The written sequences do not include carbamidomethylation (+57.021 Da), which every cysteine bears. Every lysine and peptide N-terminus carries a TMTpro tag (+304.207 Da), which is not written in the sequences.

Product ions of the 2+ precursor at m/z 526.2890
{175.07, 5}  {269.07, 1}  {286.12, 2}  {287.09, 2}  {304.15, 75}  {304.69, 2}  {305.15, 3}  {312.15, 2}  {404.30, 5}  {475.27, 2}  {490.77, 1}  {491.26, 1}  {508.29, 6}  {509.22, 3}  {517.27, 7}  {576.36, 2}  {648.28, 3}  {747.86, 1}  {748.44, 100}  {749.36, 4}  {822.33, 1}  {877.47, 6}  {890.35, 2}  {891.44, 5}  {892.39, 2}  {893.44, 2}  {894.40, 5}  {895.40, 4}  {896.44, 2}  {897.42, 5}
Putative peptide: VATGDER - 0.98
Modified residues: only the fixed ones; Precursor error: +0.4 ppm; Share of listed intensity explained: 81%; Observed mass: 1050.563 Da; Order not fixed by the main ion series: G4-D5
Annotation:
  175.07 y(1)
  286.12 y(2)-H2O
  304.15 y(2)
  404.30 b(1)
  475.27 b(2)
  517.27 precursor-H2O++
  576.36 b(3)
  648.28 y(6)
  748.44 b(5)
  749.36 b(5) 13C
  877.47 b(6)

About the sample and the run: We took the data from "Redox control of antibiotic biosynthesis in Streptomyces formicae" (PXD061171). The sample derives from Streptomyces formicae. Sample details: material: whole-cell biomass; medium: SFM agar; time: 5 days growth. Proteolysis was carried out with trypsin. Fragmentation by CID; spectra measured on Orbitrap Eclipse. Low-resolution MS/MS; allow 0.5 m/z on fragment masses.